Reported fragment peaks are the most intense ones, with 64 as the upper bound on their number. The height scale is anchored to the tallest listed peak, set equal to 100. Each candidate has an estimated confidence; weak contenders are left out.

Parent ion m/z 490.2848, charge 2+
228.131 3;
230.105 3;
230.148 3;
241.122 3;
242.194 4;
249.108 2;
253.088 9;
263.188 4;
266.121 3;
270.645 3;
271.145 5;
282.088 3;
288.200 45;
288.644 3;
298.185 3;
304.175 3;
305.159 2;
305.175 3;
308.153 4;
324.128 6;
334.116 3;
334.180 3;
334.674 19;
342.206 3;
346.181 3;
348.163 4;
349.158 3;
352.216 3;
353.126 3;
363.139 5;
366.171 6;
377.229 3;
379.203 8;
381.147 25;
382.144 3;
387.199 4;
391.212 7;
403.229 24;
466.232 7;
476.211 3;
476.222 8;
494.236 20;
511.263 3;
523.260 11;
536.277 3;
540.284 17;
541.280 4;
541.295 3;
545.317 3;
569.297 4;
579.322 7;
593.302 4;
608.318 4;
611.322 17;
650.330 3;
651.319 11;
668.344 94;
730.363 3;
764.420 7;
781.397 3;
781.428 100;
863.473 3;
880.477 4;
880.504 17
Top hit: VVLGAHDLR (99%)
Modifications: none
Chemical formula: C43H74N14O12
Monoisotopic mass: 978.5611 Da
Error: -6.1 ppm
Share of listed intensity explained: 69%
Backbone bonds with an ion: 7 of 8
Neutral mass: 978.555 Da
Residues the ladder does not order: L8-R9
Ion assignments:
266.121	int GAH
270.645	y4++
288.200	y2
324.128	int AHD
334.674	y6++
379.203	int LGAH
381.147	int GAHD
391.212	y7++
403.229	y3
523.260	y4-NH3
540.284	y4
593.302	y5-H2O
611.322	y5
650.330	y6-H2O
651.319	y6-NH3
668.344	y6
781.428	y7
863.473	y8-NH3
880.504	y8

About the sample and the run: Derived from Mus musculus. Sample details: material: spleen macrophages; health: beta-thalassemia; genotype: Hbbth3/+ (heterozygous beta1/beta2 globin deletion). For digestion, trypsin was used. Data acquired on timsTOF Pro 2.